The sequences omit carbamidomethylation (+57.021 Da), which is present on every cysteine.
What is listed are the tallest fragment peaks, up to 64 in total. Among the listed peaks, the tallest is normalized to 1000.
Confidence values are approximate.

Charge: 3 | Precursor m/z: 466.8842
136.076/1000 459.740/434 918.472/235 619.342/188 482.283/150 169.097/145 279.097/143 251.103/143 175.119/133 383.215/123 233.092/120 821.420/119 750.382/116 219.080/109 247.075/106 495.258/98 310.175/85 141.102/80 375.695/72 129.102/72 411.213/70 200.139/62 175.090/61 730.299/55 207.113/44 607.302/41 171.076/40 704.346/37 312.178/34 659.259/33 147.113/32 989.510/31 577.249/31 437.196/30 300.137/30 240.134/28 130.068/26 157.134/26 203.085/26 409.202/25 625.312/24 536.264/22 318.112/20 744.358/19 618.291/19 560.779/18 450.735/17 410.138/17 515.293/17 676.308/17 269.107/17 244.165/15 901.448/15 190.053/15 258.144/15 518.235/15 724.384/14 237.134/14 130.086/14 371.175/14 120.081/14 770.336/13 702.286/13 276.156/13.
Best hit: YDMAPAMHVAHR
Confidence: high, 99%
Molecular formula: C60H91N19O16S2
Calculated mass: 1397.6333 Da
Bond coverage: 11 of 11
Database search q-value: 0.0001
Observed mass: 1397.631 Da
Residues the ladder does not order: none
Assignments: {"175.119": "y1", "312.178": "y2", "383.215": "y3", "482.283": "y4", "619.342": "y5", "310.175": "y5(2+)", "750.382": "y6", "375.695": "y6(2+)", "821.420": "y7", "411.213": "y7(2+)", "918.472": "y8", "459.740": "y8(2+)", "989.510": "y9", "495.258": "y9(2+)", "560.779": "y10(2+)", "618.291": "y11(2+)", "279.097": "b2", "410.138": "b3", "901.448": "y8-NH3", "251.103": "a2", "141.102": "int(AP-CO)", "169.097": "int(AP)", "175.090": "int(MA-CO)", "203.085": "int(MA)", "219.080": "int(DM-CO)", "237.134": "int(HV)", "240.134": "int(APA)", "247.075": "int(DM)", "269.107": "int(MH)", "300.137": "int(MAP)", "318.112": "int(DMA)", "371.175": "int(MAPA)", "437.196": "int(PAMH)", "536.264": "int(PAMHV)", "607.302": "int(PAMHVA)", "136.076": "imm. Y"}

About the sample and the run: Experimental condition: organism: Metallosphaera javensis; material: whole cells; treatment: none (host monoculture). Digested with trypsin. MS2 spectra: HCD, acquired on Orbitrap Exploris 480.